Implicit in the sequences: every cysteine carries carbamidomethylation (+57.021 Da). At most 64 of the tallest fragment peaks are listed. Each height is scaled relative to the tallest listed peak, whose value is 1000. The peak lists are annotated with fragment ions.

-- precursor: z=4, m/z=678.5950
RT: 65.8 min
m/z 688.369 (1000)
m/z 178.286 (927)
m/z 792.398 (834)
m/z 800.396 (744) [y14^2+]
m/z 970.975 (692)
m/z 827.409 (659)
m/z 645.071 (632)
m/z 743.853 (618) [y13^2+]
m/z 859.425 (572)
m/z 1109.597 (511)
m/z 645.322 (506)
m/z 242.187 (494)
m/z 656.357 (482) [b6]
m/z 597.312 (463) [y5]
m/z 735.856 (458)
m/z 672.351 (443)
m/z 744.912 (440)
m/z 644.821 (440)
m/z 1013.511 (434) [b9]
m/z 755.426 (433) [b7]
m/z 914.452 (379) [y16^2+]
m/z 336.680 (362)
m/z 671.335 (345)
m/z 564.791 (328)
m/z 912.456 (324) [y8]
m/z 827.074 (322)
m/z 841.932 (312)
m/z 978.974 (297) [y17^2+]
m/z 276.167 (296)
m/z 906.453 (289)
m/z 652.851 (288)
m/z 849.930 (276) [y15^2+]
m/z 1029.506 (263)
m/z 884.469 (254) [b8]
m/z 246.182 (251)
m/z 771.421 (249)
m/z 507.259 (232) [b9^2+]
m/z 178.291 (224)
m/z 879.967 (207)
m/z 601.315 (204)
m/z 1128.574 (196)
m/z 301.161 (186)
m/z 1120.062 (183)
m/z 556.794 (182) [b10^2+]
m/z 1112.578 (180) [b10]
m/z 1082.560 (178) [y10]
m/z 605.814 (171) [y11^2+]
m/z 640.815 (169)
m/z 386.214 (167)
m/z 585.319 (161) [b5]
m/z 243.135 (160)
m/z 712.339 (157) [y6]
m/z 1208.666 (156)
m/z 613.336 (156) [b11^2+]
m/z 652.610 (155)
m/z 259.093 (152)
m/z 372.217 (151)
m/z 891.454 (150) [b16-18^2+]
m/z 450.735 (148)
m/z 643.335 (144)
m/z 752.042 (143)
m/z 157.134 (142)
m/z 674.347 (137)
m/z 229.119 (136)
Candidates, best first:
- RISPMAVEEVIEM[+15.9949]QGLSLDPTSHR (confidence 50%)
- RISPM[+15.9949]AVEEVIEMQGLSLDPTSHR (confidence 45%)
The peaks do not settle the modification site.
Taxon: Escherichia coli
Measured neutral mass: 2710.351 Da

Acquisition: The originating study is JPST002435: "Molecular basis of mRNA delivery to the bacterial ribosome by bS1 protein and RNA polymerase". Origin (species): Escherichia coli. Cleavage enzyme: trypsin. Spectra were recorded on Orbitrap Fusion Lumos using HCD fragmentation.